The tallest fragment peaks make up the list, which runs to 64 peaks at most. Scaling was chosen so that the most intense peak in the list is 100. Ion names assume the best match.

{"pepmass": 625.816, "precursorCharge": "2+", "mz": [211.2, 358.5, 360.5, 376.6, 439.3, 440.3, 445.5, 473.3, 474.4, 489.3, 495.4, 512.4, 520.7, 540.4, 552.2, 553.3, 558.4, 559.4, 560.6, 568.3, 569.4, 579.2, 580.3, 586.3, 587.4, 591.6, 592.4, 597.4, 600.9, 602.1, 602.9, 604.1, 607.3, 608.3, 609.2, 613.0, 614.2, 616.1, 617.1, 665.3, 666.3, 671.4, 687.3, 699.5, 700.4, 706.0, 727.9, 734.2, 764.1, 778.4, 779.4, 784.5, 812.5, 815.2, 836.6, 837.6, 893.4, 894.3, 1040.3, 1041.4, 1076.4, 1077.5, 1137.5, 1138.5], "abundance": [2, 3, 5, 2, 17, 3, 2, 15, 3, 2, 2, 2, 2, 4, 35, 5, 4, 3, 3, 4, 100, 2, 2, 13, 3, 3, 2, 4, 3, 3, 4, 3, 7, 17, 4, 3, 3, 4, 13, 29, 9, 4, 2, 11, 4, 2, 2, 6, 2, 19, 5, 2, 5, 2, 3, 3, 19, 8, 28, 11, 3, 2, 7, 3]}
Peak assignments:
- y9^2, 569.4
- y4, 552.2
- y5, 665.3
- y8, 1040.3
- y6, 778.4
- y7, 893.4
- y3, 439.3
- b4, 473.3
- prec-18^2, 617.1
- b5, 586.3
- b6, 699.5
- y8 isotope, 1041.4
- y5 isotope, 666.3
- y7 isotope, 894.3
- y9, 1137.5
- y4 isotope, 553.3
- b7, 812.5
- y6 isotope, 779.4
- b6 isotope, 700.4
- a6, 671.4
- b5-18, 568.3
- b5 isotope, 587.4
- b4 isotope, 474.4
- y3 isotope, 440.3
- y9 isotope, 1138.5
- b2, 211.2
Rank 1: LPFDLLLC(mmts)DR
Estimated confidence: high, 99%
Other possibilities: -
Modifications: methylthio (MMTS) blocking on C8; Elemental formula: C56H91N13O15S2; Theoretical neutral mass: 1249.6199 Da; Cleavages seen: 7 of 9; From protein: DZF domain-containing protein (BEMITA_LOCUS8627, A0A9P0F6D2); Location: 36-45; Species: Bemisia tabaci; Observed mass: 1249.617 Da; Residues the ladder does not order: C8-R10

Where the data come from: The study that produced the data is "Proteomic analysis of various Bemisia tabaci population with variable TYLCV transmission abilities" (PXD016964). The sample comes from Bemisia tabaci. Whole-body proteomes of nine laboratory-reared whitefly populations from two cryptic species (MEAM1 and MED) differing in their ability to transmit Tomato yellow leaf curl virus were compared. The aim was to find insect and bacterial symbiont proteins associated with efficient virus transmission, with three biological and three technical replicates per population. Conditions of this sample: material: whole adult insects; medium: cotton seedlings. Proteolysis: trypsin. MS/MS acquired on LTQ Orbitrap Velos. Low-resolution MS/MS; allow 0.5 m/z on fragment masses.